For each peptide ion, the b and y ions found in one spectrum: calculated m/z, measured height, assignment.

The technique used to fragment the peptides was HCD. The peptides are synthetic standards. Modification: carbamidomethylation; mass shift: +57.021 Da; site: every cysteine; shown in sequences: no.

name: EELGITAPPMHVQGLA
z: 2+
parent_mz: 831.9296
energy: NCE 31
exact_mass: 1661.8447
msms:
  259.092: 235  # b2
  260.160: 10  # y3
  372.177: 53  # b3
  388.219: 13  # y4
  429.198: 121  # b4
  475.250: 17  # y9++
  542.282: 30  # b5
  624.346: 81  # y6
  643.330: 16  # b6
  714.367: 21  # b7
  755.387: 19  # y7
  852.440: 72  # y8
  949.492: 999  # y9
  1020.530: 108  # y10
  1121.577: 190  # y11
  1176.572: 8  # b11
  1234.661: 22  # y12
  1275.640: 9  # b12
  1291.683: 54  # y13
  1404.767: 17  # y14

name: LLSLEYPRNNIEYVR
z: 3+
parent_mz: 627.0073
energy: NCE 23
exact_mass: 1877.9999
msms:
  175.119: 2  # y1
  227.175: 168  # b2
  314.207: 31  # b3
  427.292: 4  # b4
  437.251: 6  # y3
  532.286: 4  # y8++
  556.334: 7  # b5
  566.293: 11  # y4
  580.812: 66  # y9++
  600.822: 3  # b10++
  657.364: 3  # b11++
  662.344: 91  # y10++
  679.377: 3  # y5
  719.397: 4  # b6
  726.865: 155  # y11++
  783.407: 106  # y12++
  826.923: 999  # y13++
  883.465: 79  # y14++

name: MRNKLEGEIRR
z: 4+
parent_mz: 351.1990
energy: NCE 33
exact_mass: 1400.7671
msms:
  175.119: 999  # y1
  222.656: 561  # y3++
  288.149: 169  # b2
  315.688: 582  # y5++
  322.189: 139  # b5++
  380.209: 876  # y6++
  402.192: 185  # b3
  436.751: 526  # y7++
  530.287: 594  # b4
  630.368: 117  # y5

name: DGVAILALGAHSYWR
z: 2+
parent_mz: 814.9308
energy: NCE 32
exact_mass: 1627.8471
msms:
  173.056: 33  # b2
  175.119: 75  # y1
  272.124: 736  # b3
  343.161: 868  # b4
  361.198: 48  # y2
  438.709: 41  # y7++
  456.245: 336  # b5
  495.251: 78  # y8++
  524.262: 40  # y3
  530.770: 110  # y9++
  569.329: 115  # b6
  587.312: 128  # y10++
  611.294: 153  # y4
  640.366: 117  # b7
  643.854: 69  # y11++
  679.372: 96  # y12++
  748.353: 217  # y5
  753.451: 16  # b8
  757.417: 5  # y14++
  810.472: 19  # b9
  819.390: 158  # y6
  876.411: 993  # y7
  989.495: 664  # y8
  1018.568: 8  # b11
  1060.532: 999  # y9
  1105.600: 6  # b12
  1173.616: 955  # y10
  1268.663: 8  # b13
  1286.700: 241  # y11
  1357.738: 182  # y12
  1454.743: 6  # b14